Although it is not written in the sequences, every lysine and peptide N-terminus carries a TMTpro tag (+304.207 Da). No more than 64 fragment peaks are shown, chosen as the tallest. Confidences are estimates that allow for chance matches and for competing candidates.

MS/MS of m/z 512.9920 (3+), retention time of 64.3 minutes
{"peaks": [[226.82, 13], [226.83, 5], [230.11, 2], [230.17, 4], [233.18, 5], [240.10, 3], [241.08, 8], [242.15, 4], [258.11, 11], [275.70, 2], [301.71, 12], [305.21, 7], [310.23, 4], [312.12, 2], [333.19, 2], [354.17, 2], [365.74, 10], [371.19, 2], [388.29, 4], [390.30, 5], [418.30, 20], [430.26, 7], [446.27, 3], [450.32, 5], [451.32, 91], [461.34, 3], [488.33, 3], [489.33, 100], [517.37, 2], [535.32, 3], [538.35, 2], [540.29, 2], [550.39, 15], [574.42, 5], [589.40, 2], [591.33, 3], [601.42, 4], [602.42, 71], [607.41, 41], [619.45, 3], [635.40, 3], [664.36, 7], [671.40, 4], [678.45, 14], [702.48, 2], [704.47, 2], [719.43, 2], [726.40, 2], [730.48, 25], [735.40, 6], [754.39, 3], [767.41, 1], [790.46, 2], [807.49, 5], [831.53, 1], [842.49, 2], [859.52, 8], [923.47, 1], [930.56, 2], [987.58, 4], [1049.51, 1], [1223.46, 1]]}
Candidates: {"LALQEAGVK": 0.99}
Mods: only the fixed ones; Calculated mass: 1535.9532 Da; Precursor error: +0.6 ppm; Intensity explained: 77%; Backbone bonds with an ion: 8 of 8; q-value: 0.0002; From protein: Uncharacterized protein (Bd2530, Q6MK80); Protein positions: 253-261; Organism: Bdellovibrio bacteriovorus; Residues the ladder does not order: none
Assigned peaks:
mz,ion
230.11,internal QE-CO
240.10,internal QE-H2O
242.15,internal LQ
258.11,internal QE
275.70,y2^2+
305.21,cleaved tag
371.19,internal LQE
390.30,a1
418.30,b1
451.32,y1
461.34,a2
489.33,b2
550.39,y2
574.42,a3
589.40,y3-H2O
602.42,b3
607.41,y3
678.45,y4
702.48,a4
730.48,b4
790.46,y5-NH3
807.49,y5
831.53,a5
842.49,b5-NH3
859.52,b5
930.56,b6
987.58,b7

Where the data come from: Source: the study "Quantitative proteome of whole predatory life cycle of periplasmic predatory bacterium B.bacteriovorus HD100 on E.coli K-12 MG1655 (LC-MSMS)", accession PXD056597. The sample material stems from Bdellovibrio bacteriovorus HD100. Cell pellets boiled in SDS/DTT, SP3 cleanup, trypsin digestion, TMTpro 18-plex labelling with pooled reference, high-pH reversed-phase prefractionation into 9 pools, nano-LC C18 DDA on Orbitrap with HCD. The proteins underwent trypsin digestion. MS used: Orbitrap Fusion Lumos.